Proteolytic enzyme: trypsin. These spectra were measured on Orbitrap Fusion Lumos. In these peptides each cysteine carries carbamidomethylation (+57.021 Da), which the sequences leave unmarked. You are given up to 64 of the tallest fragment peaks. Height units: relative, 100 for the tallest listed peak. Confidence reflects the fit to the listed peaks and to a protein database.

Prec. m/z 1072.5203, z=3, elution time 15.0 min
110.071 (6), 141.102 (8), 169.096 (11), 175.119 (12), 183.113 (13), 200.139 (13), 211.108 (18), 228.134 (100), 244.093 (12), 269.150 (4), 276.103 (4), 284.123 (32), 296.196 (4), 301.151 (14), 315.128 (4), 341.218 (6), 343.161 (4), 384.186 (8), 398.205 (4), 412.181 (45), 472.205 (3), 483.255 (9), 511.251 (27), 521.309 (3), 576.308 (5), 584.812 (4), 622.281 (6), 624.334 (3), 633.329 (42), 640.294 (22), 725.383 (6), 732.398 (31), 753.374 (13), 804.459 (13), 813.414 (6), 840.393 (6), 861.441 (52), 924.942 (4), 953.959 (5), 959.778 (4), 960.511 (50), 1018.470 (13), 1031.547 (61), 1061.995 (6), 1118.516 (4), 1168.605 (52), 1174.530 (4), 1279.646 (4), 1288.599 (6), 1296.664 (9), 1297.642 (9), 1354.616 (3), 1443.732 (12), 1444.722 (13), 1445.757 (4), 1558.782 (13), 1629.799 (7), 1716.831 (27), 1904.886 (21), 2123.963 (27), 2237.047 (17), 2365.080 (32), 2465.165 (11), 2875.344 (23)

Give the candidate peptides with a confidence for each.
LNIPADQVELSMGMSADFQHAVEVGSTNVR
How sure: 0.99

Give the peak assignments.
110.071 → imm. H
141.102 → int(PA-CO)
169.096 → int(PA)
175.119 → y1
200.139 → a2
211.108 → b2-NH3
228.134 → b2
244.093 → int(DQ)
276.103 → int(SMG)
284.123 → int(PAD)
315.128 → int(ADQ)
341.218 → b3
343.161 → int(DQV)
412.181 → int(PADQ)
472.205 → int(DQVE)
511.251 → int(PADQV)
576.308 → y5
584.812 → y11²⁺
624.334 → b6
633.329 → y6
640.294 → int(PADQVE)
732.398 → y7
861.441 → y8
960.511 → y9
1018.470 → y19²⁺
1031.547 → y10
1061.995 → y20²⁺
1118.516 → y21²⁺
1168.605 → y11
1174.530 → y22-NH3²⁺
1279.646 → y12-NH3
1296.664 → y12
1443.732 → y13
1629.799 → y15
1716.831 → y16
1904.886 → y18
2365.080 → y22
2875.344 → y27

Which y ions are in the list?
y1, y5, y6, y7, y8, y9, y10, y11, y12, y13, y15, y16, y18, y19, y20, y21, y22 and y27.

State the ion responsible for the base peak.
The peak at m/z 228.134 is the ion b2, which here means the first 2 residues (LN), charge 1+.